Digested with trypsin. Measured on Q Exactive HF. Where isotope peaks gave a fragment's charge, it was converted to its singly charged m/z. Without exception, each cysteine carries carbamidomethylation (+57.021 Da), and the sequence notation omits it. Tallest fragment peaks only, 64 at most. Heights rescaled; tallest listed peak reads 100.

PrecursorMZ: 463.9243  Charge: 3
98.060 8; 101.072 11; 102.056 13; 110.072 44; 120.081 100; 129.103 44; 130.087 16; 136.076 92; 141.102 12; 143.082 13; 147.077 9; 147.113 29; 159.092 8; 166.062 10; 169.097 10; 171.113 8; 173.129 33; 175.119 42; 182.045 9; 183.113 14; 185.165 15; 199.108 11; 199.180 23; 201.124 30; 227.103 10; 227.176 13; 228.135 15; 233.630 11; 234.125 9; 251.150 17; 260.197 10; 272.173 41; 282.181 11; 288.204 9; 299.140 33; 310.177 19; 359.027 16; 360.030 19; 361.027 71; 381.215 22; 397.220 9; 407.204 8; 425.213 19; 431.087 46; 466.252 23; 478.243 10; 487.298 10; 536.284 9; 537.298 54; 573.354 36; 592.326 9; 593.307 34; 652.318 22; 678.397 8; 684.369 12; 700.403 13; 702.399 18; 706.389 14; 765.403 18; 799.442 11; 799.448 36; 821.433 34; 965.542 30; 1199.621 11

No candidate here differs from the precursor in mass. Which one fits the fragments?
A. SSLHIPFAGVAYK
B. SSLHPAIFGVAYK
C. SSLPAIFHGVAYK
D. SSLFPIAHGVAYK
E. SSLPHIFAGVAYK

Chosen: B (SSLHPAIFGVAYK).

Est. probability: 0.98
Matched peaks:
- 147.113: y1
- 310.177: y2
- 381.215: y3
- 537.298: y5
- 684.369: y6
- 965.542: y9
- 425.213: b4
- 593.307: b6
- 706.389: b7
- 129.103: y1-H2O
- 130.087: y1-NH3
- 407.204: b4-H2O
- 147.077: a2
- 397.220: a4
- 678.397: a7
- 228.135: int GVA
- 282.181: int PAI
- 110.072: imm H
- 120.081: imm F
- 136.076: imm Y